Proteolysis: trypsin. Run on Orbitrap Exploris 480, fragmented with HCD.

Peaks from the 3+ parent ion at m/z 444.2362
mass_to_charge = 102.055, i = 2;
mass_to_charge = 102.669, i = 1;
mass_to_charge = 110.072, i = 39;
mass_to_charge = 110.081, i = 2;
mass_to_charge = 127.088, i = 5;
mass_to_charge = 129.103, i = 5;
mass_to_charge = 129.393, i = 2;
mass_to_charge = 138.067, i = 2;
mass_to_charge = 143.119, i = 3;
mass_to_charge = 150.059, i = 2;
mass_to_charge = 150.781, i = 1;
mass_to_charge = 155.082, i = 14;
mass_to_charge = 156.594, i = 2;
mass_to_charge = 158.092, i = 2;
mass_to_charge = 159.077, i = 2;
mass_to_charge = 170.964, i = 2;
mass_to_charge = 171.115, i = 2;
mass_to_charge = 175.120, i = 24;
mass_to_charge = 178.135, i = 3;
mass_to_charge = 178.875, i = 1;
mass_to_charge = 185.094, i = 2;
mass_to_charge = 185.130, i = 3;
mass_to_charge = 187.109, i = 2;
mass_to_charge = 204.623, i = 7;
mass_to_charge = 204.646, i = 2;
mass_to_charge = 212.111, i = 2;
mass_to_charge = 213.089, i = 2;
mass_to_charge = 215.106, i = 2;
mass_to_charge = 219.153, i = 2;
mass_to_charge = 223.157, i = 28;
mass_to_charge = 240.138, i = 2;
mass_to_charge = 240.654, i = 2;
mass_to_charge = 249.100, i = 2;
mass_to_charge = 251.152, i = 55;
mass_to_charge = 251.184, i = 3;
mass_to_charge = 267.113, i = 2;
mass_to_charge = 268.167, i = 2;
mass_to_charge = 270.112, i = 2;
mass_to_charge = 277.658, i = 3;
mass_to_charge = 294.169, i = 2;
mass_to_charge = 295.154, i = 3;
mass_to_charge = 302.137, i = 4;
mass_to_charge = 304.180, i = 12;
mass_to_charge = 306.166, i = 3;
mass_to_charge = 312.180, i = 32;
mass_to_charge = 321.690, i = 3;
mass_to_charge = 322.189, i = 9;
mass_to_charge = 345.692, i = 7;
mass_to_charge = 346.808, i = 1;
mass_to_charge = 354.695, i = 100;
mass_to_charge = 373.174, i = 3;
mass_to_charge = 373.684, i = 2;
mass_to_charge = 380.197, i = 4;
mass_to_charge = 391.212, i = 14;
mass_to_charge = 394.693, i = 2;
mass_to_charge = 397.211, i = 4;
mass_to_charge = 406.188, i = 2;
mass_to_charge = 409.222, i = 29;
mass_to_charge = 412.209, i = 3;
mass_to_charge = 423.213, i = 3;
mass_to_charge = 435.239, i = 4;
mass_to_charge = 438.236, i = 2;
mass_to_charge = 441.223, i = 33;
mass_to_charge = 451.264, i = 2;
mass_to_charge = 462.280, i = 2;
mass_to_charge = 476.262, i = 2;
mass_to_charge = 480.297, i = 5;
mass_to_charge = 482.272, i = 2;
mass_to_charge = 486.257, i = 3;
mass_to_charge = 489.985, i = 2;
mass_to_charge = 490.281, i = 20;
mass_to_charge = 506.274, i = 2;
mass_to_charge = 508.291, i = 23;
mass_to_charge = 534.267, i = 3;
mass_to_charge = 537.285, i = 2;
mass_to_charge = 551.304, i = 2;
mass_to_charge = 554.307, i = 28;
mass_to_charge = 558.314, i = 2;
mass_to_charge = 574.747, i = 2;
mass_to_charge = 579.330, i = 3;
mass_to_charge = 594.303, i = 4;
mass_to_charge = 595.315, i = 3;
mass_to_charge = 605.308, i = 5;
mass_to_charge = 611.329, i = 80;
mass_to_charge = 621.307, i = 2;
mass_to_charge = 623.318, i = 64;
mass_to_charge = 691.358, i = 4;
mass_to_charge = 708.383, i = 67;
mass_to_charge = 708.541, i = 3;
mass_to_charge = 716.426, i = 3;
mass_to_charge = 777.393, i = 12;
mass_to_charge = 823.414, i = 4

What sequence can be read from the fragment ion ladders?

The precursor appears at m/z 444.2362 with charge 3+; its neutral mass is 1329.687 Da.

y fragments, read from the C-terminus, starting with one water and one proton (19.018):
y1 175.120: +156.102 = R
y2 312.180: +137.060 = H
y3 441.223: +129.043 = E
y4 554.307: +113.084 = L/I
y5 611.329: +57.022 = G
y6 708.383: +97.054 = P
y7 823.414: +115.031 = D
Remaining mass between the last y ion and MH+: 507.28 = a gap, not read here

Series: b; read from: N-terminus; start: a proton (1.007):
b2 251.152: +250.145 = possibly H + L/I (order not shown)
b3 322.189: +71.037 = A
b4 409.222: +87.033 = S
b5 508.291: +99.069 = V
b6 623.318: +115.027 = D
b8 777.393: +154.075 = possibly G + P (order not shown)

Sequence with mass gaps: {250.145}ASVDPGLEHR. I and L are not distinguished.

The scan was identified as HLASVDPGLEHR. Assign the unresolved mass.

250.145 Da is HL, whose residues add up to 250.143.
Whole peptide: calculated 1329.679 Da, measured 1329.687.

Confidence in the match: 99%
Annotation: 175.120 = y1; 312.180 = y2; 156.594 = y2++; 441.223 = y3; 554.307 = y4; 277.658 = y4++; 611.329 = y5; 306.166 = y5++; 708.383 = y6; 354.695 = y6++; 823.414 = y7; 412.209 = y7++; 251.152 = b2; 322.189 = b3; 409.222 = b4; 508.291 = b5; 623.318 = b6; 777.393 = b8; 158.092 = y1-NH3; 294.169 = y2-H2O; 295.154 = y2-NH3; 423.213 = y3-H2O; 212.111 = y3-H2O++; 537.285 = y4-NH3; 594.303 = y5-NH3; 691.358 = y6-NH3; 345.692 = y6-H2O++; 304.180 = b3-H2O; 391.212 = b4-H2O; 490.281 = b5-H2O; 605.308 = b6-H2O; 380.197 = b8-H2O++; 223.157 = a2; 480.297 = a5; 438.236 = p-H2O+++; 127.088 = PG-CO internal; 143.119 = GL-CO internal; 155.082 = PG internal; 159.077 = AS internal; 171.115 = GL internal; 185.094 = DP-CO internal; 185.130 = LA internal; 187.109 = SV internal; 213.089 = DP internal; 215.106 = VD internal; 249.100 = EH-H2O internal; 267.113 = EH internal; 268.167 = PGL internal; 270.112 = DPG internal; 302.137 = SVD internal; 373.174 = ASVD internal; 397.211 = PGLE internal; 534.267 = PGLEH internal; 102.055 = imm(E); 110.072 = imm(H)